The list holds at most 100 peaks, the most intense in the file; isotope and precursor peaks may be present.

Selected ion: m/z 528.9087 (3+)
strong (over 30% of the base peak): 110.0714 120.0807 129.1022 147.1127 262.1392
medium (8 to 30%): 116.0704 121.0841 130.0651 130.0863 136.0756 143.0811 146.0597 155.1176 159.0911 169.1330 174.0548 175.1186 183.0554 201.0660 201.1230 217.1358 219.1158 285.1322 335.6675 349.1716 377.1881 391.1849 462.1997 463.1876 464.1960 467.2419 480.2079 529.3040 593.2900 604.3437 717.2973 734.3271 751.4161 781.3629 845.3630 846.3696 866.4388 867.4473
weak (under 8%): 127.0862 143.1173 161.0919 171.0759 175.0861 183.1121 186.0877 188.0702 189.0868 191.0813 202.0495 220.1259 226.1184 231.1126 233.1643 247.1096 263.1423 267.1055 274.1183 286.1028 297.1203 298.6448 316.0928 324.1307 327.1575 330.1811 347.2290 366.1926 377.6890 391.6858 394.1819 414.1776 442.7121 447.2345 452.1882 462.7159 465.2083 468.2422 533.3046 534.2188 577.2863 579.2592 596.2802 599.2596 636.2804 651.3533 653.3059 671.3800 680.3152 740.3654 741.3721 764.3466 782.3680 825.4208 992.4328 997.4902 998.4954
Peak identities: 147.1127 (y1 +K) | 262.1392 (y2 +D) | 480.2079 (y3 +W[+31.9898]) | 593.2900 (y4 +L) | 740.3654 (y5 +F) | 596.2802 (y9^2+) | 247.1096 (b2 +M[+15.9949]V) | 394.1819 (b3 +F) | 717.2973 (b6 +HEG) | 845.3630 (b7 +Q) | 992.4328 (b8 +F) | 129.1022 (y1-H2O) | 130.0863 (y1-NH3) | 462.1997 (y3-H2O) | 463.1876 (y3-NH3) | 183.1121 (b2-CH4SO) | 330.1811 (b3-CH4SO) | 467.2419 (b4-CH4SO) | 653.3059 (b6-CH4SO) | 781.3629 (b7-CH4SO) | 414.1776 (b7-H2O^2+) | 219.1158 (a2) | 324.1307 (internal-HEG) | 452.1882 (internal-HEGQ) | 110.0714 (imm. H) | 120.0807 (imm. F) | 159.0911 (imm. W) | 121.0841 (imm. F isotope) | 263.1423 (y2 isotope) | 468.2422 (b4-CH4SO isotope) | 741.3721 (y5 isotope) | 782.3680 (b7-CH4SO isotope) | 846.3696 (b7 isotope)
Possible peptides:
1) M[+15.9949]VFHEGQFLW[+31.9898]DK [90%]
Molecular formula: C73H101N17O21S
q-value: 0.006
Organism: Drosophila melanogaster
Residues whose order the peaks leave open: M1-V2, H4-G6

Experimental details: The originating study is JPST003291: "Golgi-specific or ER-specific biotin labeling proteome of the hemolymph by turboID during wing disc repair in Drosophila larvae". The sample under study is from Drosophila melanogaster. Recorded for this sample: material: larval hemolymph; genotype: fat body Mgat2-V5-TurboID (Golgi-targeted); treatment: wing disc ablation. Proteins were digested with trypsin. Instrument: Q Exactive (fragmentation by HCD).